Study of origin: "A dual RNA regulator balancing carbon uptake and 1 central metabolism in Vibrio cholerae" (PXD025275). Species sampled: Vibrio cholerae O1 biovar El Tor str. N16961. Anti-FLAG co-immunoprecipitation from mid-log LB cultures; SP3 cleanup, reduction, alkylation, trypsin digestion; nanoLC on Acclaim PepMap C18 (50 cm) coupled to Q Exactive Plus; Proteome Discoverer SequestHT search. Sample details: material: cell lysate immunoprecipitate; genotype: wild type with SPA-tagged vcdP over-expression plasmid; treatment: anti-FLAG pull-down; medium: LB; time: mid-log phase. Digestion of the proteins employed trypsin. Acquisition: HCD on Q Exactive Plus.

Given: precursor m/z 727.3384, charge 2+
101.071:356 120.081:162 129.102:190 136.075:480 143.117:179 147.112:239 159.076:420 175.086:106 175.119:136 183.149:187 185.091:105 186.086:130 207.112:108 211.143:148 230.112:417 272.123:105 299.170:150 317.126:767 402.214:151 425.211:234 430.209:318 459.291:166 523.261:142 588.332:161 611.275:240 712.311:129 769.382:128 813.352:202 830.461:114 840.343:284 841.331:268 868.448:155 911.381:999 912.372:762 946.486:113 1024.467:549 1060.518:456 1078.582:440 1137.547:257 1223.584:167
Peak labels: 175.119 -> y1 +R | 425.211 -> y3 +SY | 611.275 -> y5 +AD | 840.343 -> y7 +ND | 911.381 -> y8 +A | 1024.467 -> y9 +I | 1137.547 -> y10 +L | 317.126 -> b3 +MGQ | 430.209 -> b4 +L | 402.214 -> a4 | 299.170 -> internal GQL | 101.071 -> imm Q | 136.075 -> imm Y
Ranking:
1) MGQLIANDADSYR, near certain, 99%
PTMs: none; Theoretical neutral mass: 1452.6667 Da; Mass error: -3.1 ppm; Intensity explained: 45%; Backbone bonds with an ion: 7 of 12; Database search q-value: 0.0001; Protein: Ubiquinone/menaquinone biosynthesis C-methyltransferase UbiE (ubiE, Q9KVQ6); Residues: 203-215; Measured neutral mass: 1452.662 Da; Residues whose order the peaks leave open: M1-Q3, N7-D8, A9-D10, S11-Y12